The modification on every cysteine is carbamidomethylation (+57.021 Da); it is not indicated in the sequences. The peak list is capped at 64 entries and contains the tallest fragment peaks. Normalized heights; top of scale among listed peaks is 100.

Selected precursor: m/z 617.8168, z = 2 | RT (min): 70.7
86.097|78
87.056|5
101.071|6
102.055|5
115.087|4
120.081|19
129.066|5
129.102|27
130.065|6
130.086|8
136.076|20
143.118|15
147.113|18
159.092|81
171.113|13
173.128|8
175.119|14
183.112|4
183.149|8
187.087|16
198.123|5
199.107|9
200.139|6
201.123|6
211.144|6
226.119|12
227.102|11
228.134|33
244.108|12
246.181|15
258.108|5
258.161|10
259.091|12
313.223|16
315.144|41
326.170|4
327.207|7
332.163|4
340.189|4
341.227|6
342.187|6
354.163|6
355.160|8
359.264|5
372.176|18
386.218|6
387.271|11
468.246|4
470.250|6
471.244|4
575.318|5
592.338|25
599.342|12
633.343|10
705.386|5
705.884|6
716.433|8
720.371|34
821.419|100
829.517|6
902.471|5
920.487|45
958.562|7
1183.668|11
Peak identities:
175.119,y1
387.271,y3
633.343,y5
720.371,y6
821.419,y7
920.487,y8
129.066,b2
315.144,b3
902.471,y8-H2O
101.071,a2
173.128,int. VT-CO
183.112,int. VT-H2O
201.123,int. VT
244.108,int. GW
86.097,L/I immonium
159.092,W immonium
Best candidate: AGWVTSMDVLR [secure, 99%]
Elemental formula: C54H87N15O16S
Calculated mass: 1233.6176 Da
Explained intensity: 49%
Bond coverage: 7 of 10
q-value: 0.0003
From protein: Outer membrane protein beta-barrel domain-containing protein (PBR_0800, D8E0H5)
Location: 320-330
Taxon: Segatella baroniae
Neutral mass: 1233.619 Da
Order not fixed by the main ion series: A1-G2, M7-D8, V9-L10

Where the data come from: The sample was taken from Segatella baroniae B14. Enzyme: trypsin. MS/MS on Q Exactive HF, fragmentation by HCD.